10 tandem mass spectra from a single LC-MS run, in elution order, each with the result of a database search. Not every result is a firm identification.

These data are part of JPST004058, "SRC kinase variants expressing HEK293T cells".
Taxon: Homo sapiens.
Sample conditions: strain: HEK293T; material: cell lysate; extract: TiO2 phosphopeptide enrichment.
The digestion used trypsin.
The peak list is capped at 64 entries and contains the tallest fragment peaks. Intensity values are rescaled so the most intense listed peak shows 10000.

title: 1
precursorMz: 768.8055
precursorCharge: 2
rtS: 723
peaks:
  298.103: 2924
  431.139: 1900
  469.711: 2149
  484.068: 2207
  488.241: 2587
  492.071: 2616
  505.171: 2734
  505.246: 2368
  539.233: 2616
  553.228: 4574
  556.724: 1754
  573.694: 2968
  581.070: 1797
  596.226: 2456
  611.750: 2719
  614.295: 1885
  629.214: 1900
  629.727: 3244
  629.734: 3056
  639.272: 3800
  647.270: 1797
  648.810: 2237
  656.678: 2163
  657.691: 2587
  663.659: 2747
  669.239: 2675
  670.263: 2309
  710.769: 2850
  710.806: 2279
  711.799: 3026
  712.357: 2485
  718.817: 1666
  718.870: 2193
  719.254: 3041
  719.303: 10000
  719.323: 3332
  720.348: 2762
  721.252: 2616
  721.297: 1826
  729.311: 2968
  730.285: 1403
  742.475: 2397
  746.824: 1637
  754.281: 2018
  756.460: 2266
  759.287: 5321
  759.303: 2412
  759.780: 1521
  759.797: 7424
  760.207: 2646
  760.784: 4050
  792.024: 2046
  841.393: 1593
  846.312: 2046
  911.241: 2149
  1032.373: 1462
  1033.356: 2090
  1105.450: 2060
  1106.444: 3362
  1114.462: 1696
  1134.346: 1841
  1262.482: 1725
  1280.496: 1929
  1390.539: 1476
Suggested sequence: HSTENDS[Phospho]PTNVQQ (probable, 85%)
Mass error: +4.9 ppm
Backbone bonds with an ion: 3 of 12
Fragment ions: 488.24 -> y4, 1262.48 -> b11, 1390.54 -> b12, 573.69 -> b10-NH3++, 759.80 -> p-H2O++

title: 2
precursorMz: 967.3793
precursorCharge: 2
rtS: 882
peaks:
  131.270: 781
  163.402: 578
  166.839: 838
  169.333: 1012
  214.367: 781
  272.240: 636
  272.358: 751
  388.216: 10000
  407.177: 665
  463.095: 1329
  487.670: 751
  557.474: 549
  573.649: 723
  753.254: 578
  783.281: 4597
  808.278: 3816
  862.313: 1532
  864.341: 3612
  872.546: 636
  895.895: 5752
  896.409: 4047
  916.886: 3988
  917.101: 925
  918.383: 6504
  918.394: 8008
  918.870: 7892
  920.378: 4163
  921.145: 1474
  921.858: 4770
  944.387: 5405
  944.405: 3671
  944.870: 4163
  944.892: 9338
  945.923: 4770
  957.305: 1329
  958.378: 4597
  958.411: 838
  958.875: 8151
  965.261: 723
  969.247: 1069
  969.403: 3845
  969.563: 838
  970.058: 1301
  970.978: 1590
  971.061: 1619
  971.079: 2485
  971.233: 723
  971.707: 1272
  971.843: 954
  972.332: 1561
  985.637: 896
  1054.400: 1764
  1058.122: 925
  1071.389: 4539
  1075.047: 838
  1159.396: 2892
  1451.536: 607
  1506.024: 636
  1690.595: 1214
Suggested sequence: S[Phospho]RSTC[Carbamidomethyl]GDSEVEEESPGK (possible, 40%); alternatively SRS[Phospho]TC[Carbamidomethyl]GDSEVEEESPGK (unlikely, 10%); alternatively SRST[Phospho]C[Carbamidomethyl]GDSEVEEESPGK (unlikely, 5%)
Fragment ions (best match): 388.22 -> y4, 1159.40 -> b10, 808.28 -> b14-H2O++, 918.39 -> p-H3PO4++, 958.38 -> p-H2O++, 958.88 -> p-NH3++

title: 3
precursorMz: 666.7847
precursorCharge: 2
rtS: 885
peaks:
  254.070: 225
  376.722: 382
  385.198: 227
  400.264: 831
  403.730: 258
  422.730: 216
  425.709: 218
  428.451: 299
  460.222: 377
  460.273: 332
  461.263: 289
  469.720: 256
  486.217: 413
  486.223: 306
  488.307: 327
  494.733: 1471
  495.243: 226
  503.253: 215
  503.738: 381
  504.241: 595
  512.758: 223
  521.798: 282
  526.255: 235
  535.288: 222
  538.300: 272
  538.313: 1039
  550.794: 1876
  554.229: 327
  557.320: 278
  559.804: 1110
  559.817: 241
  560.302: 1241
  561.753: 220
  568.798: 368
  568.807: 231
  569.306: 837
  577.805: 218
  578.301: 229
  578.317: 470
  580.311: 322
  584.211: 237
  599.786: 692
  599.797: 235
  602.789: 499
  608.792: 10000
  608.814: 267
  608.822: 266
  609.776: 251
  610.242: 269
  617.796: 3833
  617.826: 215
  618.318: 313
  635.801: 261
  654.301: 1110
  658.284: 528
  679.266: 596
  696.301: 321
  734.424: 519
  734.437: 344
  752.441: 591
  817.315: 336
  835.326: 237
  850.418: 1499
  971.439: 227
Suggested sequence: LDSS[Phospho]PVSS[Phospho]PRK (probable, 90%); alternatively LDSS[Phospho]PVS[Phospho]SPRK (unlikely, 10%)
Mass error: +1.9 ppm
Backbone bonds with an ion: 4 of 10
Fragment ions (best match): 400.26 -> y3, 654.30 -> y5, 850.42 -> y7, 425.71 -> y7++, 610.24 -> y10++, 679.27 -> b6, 752.44 -> y7-H3PO4, 376.72 -> y7-H3PO4++, 460.22 -> y8-H3PO4++, 503.74 -> y9-H3PO4++, 835.33 -> b8-H3PO4, 617.80 -> p-H3PO4++

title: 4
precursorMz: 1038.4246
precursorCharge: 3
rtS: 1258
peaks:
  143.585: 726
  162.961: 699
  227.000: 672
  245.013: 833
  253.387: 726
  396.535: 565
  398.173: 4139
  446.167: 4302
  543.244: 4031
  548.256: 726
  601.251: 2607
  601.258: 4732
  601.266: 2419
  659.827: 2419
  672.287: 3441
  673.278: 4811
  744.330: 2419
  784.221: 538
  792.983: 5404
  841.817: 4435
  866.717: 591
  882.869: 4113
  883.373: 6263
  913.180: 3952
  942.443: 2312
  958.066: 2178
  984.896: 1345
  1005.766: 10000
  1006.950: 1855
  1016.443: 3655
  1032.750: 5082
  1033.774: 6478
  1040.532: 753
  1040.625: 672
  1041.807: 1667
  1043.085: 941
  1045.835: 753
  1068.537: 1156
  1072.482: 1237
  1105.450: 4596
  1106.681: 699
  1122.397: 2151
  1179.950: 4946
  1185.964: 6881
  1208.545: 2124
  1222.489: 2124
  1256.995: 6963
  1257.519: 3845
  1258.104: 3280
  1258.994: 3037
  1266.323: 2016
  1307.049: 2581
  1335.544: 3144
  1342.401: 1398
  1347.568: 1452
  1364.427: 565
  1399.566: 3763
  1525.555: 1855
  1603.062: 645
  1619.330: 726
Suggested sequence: EDAEGVAAEEEQEGDS[Phospho]GEQETGATDARPR (unlikely, 25%); alternatively EDAEGVAAEEEQEGDSGEQETGAT[Phospho]DARPR (unlikely, 15%); alternatively EDAEGVAAEEEQEGDSGEQET[Phospho]GATDARPR (unlikely, 15%)
Fragment ions (best match): 1185.96 -> y21++, 1257.00 -> y23++, 1399.57 -> y26++, 601.25 -> b6, 672.29 -> b7, 1005.77 -> p-H3PO4+++, 1032.75 -> p-NH3+++

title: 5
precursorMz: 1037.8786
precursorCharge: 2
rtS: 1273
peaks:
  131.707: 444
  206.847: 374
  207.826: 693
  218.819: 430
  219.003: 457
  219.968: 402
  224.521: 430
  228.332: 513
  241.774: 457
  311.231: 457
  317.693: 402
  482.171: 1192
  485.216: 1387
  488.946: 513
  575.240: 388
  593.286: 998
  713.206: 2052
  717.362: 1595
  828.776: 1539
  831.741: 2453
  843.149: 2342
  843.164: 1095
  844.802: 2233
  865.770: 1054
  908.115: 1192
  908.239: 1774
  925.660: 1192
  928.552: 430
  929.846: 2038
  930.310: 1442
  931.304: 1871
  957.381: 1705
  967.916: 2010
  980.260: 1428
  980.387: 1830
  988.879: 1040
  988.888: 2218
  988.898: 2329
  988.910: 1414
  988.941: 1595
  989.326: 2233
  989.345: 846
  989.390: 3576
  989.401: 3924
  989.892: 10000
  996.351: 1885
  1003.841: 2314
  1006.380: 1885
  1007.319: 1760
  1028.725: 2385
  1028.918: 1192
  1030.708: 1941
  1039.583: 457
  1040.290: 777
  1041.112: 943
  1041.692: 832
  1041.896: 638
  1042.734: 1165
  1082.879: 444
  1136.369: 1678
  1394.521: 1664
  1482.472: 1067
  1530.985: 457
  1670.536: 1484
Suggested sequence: KSPSS[Phospho]DS[Phospho]WTC[Carbamidomethyl]ADTSTER (unlikely, 15%); alternatively KSPS[Phospho]S[Phospho]DSWTC[Carbamidomethyl]ADTSTER (unlikely, 15%); alternatively KS[Phospho]PSS[Phospho]DSWTC[Carbamidomethyl]ADTSTER (unlikely, 10%); alternatively KS[Phospho]PSSDS[Phospho]WTC[Carbamidomethyl]ADTSTER (unlikely, 10%)
Fragment ions (best match): 593.29 -> y5, 930.31 -> y15++, 1136.37 -> b9, 1482.47 -> b12, 1670.54 -> b14, 988.89 -> p-H3PO4++

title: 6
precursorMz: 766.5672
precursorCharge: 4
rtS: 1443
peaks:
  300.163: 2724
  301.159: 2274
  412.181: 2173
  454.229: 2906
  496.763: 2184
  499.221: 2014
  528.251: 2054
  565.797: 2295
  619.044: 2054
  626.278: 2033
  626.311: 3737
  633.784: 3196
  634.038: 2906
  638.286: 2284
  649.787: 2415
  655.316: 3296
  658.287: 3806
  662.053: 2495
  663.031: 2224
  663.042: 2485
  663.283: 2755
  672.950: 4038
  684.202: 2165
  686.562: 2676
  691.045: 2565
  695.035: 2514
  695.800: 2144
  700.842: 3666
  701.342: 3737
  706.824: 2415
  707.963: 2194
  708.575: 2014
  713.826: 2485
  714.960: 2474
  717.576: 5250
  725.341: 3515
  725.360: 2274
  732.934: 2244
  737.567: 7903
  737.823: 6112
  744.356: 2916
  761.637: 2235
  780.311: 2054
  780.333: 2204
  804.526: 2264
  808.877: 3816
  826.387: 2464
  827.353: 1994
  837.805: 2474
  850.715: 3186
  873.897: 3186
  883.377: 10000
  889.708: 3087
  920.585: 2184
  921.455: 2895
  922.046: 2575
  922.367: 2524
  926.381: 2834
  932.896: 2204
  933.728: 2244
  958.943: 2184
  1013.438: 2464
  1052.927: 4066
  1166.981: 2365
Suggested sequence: VAEPGAEATS[Phospho]S[Phospho]TGEESGSEHPPAVPMHNK (possible, 40%); alternatively VAEPGAEATSS[Phospho]T[Phospho]GEESGSEHPPAVPMHNK (unlikely, 20%); alternatively VAEPGAEATS[Phospho]ST[Phospho]GEESGSEHPPAVPMHNK (unlikely, 15%); alternatively VAEPGAEAT[Phospho]SS[Phospho]TGEESGSEHPPAVPMHNK (unlikely, 5%)
Fragment ions (best match): 626.31 -> y5, 700.84 -> y13++, 744.36 -> y14++, 808.88 -> y15++, 780.31 -> y21+++, 922.05 -> y26+++, 454.23 -> b5, 725.34 -> b8, 826.39 -> b9, 701.34 -> y13++ isotope

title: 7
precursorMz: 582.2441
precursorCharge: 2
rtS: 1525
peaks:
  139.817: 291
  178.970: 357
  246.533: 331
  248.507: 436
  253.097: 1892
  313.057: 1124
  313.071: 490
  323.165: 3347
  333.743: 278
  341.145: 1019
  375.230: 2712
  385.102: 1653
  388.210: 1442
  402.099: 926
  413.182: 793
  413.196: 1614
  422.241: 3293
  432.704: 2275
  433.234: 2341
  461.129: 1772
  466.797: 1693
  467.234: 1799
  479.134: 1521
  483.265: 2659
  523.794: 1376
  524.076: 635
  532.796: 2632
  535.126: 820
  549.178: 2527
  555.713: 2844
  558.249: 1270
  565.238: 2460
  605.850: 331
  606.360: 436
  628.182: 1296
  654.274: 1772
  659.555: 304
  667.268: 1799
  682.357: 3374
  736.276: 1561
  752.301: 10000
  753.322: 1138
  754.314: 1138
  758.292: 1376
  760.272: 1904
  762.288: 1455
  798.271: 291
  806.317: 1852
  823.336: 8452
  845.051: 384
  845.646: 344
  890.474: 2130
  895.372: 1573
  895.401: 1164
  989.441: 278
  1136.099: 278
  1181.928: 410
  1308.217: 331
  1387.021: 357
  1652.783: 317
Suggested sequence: [Gln->pyro-Glu]-QASAASY[Phospho]FQK (likely, 80%)
Fragment ions: 422.24 -> y3, 752.30 -> y5, 823.34 -> y6, 341.15 -> b4, 806.32 -> y6-NH3, 549.18 -> int. ASY[Phospho]F

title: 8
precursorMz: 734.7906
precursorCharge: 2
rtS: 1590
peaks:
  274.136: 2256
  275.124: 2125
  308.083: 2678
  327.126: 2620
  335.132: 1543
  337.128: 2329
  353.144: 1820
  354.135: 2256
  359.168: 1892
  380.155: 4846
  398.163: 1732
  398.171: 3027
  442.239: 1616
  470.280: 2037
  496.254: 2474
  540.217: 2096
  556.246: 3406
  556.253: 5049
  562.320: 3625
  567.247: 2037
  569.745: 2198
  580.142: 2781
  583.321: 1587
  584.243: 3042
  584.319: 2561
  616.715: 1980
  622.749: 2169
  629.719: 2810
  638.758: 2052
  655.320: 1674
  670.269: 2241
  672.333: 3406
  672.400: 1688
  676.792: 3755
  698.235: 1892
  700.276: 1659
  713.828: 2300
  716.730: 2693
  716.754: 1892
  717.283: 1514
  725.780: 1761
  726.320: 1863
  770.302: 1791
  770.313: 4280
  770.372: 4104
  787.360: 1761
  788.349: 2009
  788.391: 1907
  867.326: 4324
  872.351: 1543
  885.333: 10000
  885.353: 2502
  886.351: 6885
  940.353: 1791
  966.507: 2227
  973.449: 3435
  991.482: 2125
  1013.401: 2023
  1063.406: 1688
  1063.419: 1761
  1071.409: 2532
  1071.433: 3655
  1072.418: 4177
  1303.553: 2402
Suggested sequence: [Gln->pyro-Glu]-QNTAWDTETS[Phospho]PR (possible, 55%); alternatively [Gln->pyro-Glu]-QNTAWDTET[Phospho]SPR (unlikely, 35%)
Fragment ions (best match): 540.22 -> y4, 770.31 -> y6, 885.33 -> y7, 1071.41 -> y8, 327.13 -> b3, 398.17 -> b4, 584.24 -> b5, 442.24 -> y4-H3PO4, 672.33 -> y6-H3PO4, 787.36 -> y7-H3PO4, 867.33 -> y7-H2O, 973.45 -> y8-H3PO4, 670.27 -> y11-H2O++, 380.16 -> b4-H2O, 556.25 -> a5, 725.78 -> p-H2O++, 359.17 -> int. TAW

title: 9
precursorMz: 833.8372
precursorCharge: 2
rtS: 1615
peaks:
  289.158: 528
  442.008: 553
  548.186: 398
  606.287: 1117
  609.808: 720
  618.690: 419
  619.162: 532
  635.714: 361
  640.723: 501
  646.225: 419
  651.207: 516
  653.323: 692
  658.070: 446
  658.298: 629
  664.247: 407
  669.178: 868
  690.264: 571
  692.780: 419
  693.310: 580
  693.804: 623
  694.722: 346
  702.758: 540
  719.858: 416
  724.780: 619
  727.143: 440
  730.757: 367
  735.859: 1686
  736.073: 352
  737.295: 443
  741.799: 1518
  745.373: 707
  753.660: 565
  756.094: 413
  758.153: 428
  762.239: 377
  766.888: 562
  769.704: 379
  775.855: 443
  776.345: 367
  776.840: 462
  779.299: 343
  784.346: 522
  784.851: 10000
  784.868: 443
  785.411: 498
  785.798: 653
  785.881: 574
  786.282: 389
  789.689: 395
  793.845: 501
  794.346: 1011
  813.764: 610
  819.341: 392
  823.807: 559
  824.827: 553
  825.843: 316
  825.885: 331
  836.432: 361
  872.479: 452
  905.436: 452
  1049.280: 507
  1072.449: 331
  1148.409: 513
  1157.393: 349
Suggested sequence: S[Phospho]PSRSS[Phospho]WLSTEGGR (unlikely, 30%); alternatively SPS[Phospho]RSS[Phospho]WLSTEGGR (unlikely, 25%); alternatively SPSRS[Phospho]S[Phospho]WLSTEGGR (unlikely, 20%); alternatively S[Phospho]PSRS[Phospho]SWLSTEGGR (unlikely, 5%)
Fragment ions (best match): 289.16 -> y3, 606.29 -> y6, 905.44 -> y8, 1072.45 -> y9, 658.30 -> y11++, 1148.41 -> b9, 664.25 -> b6-H3PO4, 784.85 -> p-H3PO4++, 824.83 -> p-H2O++

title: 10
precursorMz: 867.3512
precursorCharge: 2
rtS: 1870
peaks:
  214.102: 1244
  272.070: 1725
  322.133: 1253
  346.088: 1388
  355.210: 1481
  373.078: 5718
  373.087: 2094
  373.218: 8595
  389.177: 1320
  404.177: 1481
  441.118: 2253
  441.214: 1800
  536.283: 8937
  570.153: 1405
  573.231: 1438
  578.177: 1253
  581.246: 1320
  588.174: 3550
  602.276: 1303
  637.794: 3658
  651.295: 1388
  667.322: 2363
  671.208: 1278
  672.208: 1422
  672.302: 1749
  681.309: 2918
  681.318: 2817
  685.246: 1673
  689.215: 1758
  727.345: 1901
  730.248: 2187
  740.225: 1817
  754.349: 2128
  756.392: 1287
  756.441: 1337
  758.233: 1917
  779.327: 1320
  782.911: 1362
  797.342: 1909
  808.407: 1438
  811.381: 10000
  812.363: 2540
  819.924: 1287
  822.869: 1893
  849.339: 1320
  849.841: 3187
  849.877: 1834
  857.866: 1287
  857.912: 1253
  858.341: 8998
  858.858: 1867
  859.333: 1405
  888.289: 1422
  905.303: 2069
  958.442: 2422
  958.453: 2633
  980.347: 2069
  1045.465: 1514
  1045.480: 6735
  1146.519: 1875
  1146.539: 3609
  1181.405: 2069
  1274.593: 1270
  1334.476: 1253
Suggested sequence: Y[Phospho]ESQTSFGSMYPTR (confident, 99%)
Mass error: +4.3 ppm
Backbone bonds with an ion: 10 of 13
Fragment ions: 373.22 -> y3, 536.28 -> y4, 667.32 -> y5, 754.35 -> y6, 811.38 -> y7, 958.44 -> y8, 1045.48 -> y9, 1146.52 -> y10, 1274.59 -> y11, 637.79 -> y11++, 681.31 -> y12++, 373.08 -> b2, 588.17 -> b4, 689.22 -> b5, 980.35 -> b8, 355.21 -> y3-H2O, 672.30 -> y12-H2O++, 570.15 -> b4-H2O, 671.21 -> b5-H2O, 758.23 -> b6-H2O, 905.30 -> b7-H2O, 858.34 -> p-H2O++, 404.18 -> int. SQTS